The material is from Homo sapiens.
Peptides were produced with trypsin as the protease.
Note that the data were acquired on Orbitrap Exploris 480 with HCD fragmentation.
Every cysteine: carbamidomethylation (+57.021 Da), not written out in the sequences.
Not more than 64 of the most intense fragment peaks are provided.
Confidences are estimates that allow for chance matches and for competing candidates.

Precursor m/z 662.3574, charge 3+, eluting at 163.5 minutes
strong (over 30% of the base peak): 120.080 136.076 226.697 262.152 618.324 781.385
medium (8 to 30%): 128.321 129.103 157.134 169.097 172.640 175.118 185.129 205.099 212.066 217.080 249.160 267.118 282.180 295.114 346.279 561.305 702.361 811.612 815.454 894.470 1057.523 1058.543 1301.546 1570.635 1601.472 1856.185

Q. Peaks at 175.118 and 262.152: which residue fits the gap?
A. The spacing of 87.034 matches serine (S), whose residue mass is 87.032.

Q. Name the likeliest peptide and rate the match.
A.
* IALTSSELLYIYGALDSR (high, 99%)

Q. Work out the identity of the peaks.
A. 136.076 Imm-Y, 157.134 a2, 175.118 y1, 185.129 b2, 262.152 y2, 561.305 y5, 618.324 y6, 702.361 b7, 781.385 y7, 815.454 b8, 894.470 y8, 1057.523 y9

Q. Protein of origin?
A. Poly(A) RNA polymerase, mitochondrial (MTPAP, Q9NVV4), residues 332 to 349.

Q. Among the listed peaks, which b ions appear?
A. b2, b7 and b8.

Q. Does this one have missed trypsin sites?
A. No site was missed.